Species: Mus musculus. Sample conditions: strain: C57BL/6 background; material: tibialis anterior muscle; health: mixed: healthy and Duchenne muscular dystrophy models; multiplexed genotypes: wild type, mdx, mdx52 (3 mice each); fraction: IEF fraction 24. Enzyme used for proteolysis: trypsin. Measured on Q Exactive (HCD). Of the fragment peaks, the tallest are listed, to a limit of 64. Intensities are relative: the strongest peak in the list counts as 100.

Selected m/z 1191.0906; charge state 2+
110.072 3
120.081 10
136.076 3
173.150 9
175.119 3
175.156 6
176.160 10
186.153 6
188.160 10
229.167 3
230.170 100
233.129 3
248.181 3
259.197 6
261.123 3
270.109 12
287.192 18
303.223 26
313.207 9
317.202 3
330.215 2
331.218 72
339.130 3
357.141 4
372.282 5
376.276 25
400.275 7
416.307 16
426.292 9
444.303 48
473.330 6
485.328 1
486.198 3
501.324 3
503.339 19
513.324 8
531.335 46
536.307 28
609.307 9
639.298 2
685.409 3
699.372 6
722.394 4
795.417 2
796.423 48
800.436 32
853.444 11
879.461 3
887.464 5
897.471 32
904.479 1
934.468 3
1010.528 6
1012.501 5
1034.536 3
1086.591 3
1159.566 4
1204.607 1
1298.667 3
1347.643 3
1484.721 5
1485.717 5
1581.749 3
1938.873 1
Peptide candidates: {"[TMT6plex]-TLSPGDSFSTFDTPYC[Carbamidomethyl]K[TMT6plex]": 0.99}
Chemical formula: C101[13C]8H163N21[15N]2O34S | Error: +0.2 ppm | Matched intensity: 78% | Backbone bonds with an ion: 14 of 16 | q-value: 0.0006 | Organism: Mus musculus | Residues whose order the peaks leave open: P4-G5, S9-T10
Labelled peaks:
120.081 → imm(F)
136.076 → imm(Y)
230.170 → cleaved tag
233.129 → int(PY-CO)
261.123 → int(PY)
270.109 → int(PGD)
303.223 → a1
331.218 → b1
357.141 → int(SPGD)
376.276 → y1
416.307 → a2
426.292 → b2-H2O
444.303 → b2
503.339 → a3
513.324 → b3-H2O
531.335 → b3
536.307 → y2
685.409 → b5
699.372 → y3
796.423 → y4
800.436 → b6
879.461 → y5-H2O
887.464 → b7
897.471 → y5
1012.501 → y6
1034.536 → b8
1159.566 → y7
1204.607 → b10-H2O
1347.643 → y9
1484.721 → b12
1485.717 → b12 13C
1581.749 → y11